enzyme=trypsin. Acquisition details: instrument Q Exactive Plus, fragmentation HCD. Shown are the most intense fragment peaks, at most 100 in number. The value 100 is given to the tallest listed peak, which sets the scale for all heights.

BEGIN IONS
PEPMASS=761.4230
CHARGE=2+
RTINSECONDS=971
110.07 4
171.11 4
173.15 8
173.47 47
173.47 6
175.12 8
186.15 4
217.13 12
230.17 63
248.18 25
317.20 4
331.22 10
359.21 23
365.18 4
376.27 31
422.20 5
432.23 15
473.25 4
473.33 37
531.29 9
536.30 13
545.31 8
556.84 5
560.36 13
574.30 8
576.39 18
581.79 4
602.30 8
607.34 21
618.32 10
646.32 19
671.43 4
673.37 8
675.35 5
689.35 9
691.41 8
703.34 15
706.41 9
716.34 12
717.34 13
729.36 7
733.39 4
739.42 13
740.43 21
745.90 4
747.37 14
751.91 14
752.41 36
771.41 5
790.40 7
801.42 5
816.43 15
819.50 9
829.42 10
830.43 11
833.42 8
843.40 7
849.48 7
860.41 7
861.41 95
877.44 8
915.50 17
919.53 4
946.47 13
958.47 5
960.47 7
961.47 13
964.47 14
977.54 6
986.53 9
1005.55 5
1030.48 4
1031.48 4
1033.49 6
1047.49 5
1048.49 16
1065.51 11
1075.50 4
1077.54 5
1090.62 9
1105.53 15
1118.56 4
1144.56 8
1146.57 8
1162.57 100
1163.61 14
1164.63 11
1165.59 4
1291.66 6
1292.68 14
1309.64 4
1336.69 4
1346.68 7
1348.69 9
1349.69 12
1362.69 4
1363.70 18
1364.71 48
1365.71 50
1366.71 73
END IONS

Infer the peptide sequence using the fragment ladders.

For precursor m/z 761.4230 and charge 2+: neutral mass 1520.831 Da.

For the y series, read from the C-terminus and start from water plus a proton (19.018):
y1 376.27: +357.25 = K(+229.16)
y2 536.30: +160.03 = C(+57.02)
y3 607.34: +71.04 = A
y4 706.41: +99.07 = V
y5 819.50: +113.09 = L/I
y7 1005.55: +186.05 = a gap that may be A + D, or E + G (this step gives no order)
Subtracting the last y ion from MH+: 516.29 = a gap that may be M + R, or T + W, after taking off the terminal +229.16 (this step gives no order)

Beginning at a proton (1.007), read the b ions from the N-terminus:
b1 359.21: +358.20 = E with the terminal +229.16
b? 574.30: +215.09 = a gap that may be N + T, or Q + S (this step gives no order)
b? 703.34: +129.04 = E
b? 816.43: +113.09 = L/I
b? 915.50: +99.07 = V
b? 986.53: +71.03 = A
b? 1146.57: +160.04 = C(+57.02)
Last b ion to MH+ minus water: 357.26 = K(+229.16)

Across the two ladders, b 359.21 to the complement of y 1005.55: 158.09 = a gap that may be A + S, or G + T (this step gives no order)
Across the two ladders, b 574.30 to the complement of y 1005.55: 57.00 = G

These singly charged ions give only part of the sequence: (+229.16)-E<158.09>GELVAC(+57.02)K(+229.16). Each L may be isoleucine.

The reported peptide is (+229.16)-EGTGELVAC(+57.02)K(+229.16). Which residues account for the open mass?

Gap 158.09 -> GT (158.069)
Calculated mass 1520.827 Da; observed 1520.831 Da.

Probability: 99%
Annotated peaks: whole tag = 230.17, a1 = 331.22, b1 = 359.21, y1 = 376.27, y2 = 536.30, b4 = 574.30, y3 = 607.34, a5 = 675.35, b5 = 703.34, y4 = 706.41, prec-H2O^2+ = 752.41, b6 = 816.43, y5 = 819.50, b7 = 915.50, b8 = 986.53, y7 = 1005.55, b9 = 1146.57
Probably mixed in: (+229.16)-ENENLMSPK(+229.16), charge 2, m/z 760.41; its peaks: b2 = 473.25, y2 = 473.33, y3 = 560.36, b3 = 602.30, b4 = 716.34, b5 = 829.42, b6 = 960.47, b7 = 1047.49